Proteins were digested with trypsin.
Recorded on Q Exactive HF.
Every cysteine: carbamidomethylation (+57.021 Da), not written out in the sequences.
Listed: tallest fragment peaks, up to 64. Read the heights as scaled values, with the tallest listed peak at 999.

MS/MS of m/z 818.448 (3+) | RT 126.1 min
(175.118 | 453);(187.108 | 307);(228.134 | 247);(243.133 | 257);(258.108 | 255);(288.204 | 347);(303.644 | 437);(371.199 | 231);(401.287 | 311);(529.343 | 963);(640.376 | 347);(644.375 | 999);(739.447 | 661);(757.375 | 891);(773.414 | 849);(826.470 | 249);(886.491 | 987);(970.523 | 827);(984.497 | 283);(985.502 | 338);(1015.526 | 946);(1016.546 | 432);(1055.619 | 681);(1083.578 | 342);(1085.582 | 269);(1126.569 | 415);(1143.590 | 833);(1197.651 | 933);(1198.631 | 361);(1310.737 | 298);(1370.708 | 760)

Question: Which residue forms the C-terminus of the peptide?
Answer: R = arginine.

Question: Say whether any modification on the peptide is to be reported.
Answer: Modifications to report: none.

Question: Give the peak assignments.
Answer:
175.12	y1
288.20	y2
401.29	y3
529.34	y4
644.38	y5
773.41	y6
886.49	y7
1015.53	y8
1143.59	y9
1370.71	y12
371.20	b3
640.38	b6
739.45	b7
826.47	b8
970.52	b10
1197.65	b13
1310.74	b14
1083.58	b21^2+
1126.57	y9-17
187.11	int(VS)
228.13	int(GIG)
243.13	int(EL)
258.11	int(QE)

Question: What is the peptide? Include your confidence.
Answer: DRVGVIVSSGIGGLQELEDQIIR
Est. probability: 99%

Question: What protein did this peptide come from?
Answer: 3-oxoacyl-[acyl-carrier-protein] synthase 2 (fabF, A0AAX1K2D4), residues 99 to 121.